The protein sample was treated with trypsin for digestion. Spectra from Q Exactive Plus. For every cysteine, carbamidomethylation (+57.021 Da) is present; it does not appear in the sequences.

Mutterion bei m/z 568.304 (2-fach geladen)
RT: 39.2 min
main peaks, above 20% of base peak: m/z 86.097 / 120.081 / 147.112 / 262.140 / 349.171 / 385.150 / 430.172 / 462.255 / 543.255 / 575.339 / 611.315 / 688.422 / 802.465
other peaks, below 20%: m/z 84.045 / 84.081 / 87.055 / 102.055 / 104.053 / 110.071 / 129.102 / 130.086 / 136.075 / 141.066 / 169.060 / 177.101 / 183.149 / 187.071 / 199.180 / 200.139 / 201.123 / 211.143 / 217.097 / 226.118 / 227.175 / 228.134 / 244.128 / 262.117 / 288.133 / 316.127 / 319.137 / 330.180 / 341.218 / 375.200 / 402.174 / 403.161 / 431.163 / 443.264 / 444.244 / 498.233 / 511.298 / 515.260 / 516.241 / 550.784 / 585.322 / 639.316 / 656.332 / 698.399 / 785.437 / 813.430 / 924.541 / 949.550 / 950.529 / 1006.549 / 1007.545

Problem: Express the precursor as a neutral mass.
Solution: Mass (neutral) 1134.593 Da, computed as (m/z − 1.00728) × 2.

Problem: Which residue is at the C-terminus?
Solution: K, lysine.

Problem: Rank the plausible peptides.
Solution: EGFNLILSDK (almost certain)

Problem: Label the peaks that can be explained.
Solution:
mz,ion
120.081,imm F
462.255,y4
575.339,y5
349.171,y3
543.255,b5-H2O
430.172,b4-H2O
86.097,imm L/I
688.422,y6
802.465,y7
147.112,y1
262.140,y2
129.102,y1-H2O
262.117,internal FN
187.071,b2
102.055,a1
444.244,y4-H2O
84.045,imm E-H2O
169.060,b2-H2O
316.127,b3-H2O
84.081,imm K-NH3
130.086,y1-NH3
227.175,internal LI
199.180,internal LI-CO
341.218,internal NLI
200.139,internal NL-CO
785.437,y7-NH3
87.055,imm N
201.123,internal LS
228.134,internal NL
244.128,y2-H2O
656.332,b6-H2O
1006.549,y9
375.200,internal FNL
319.137,internal GFN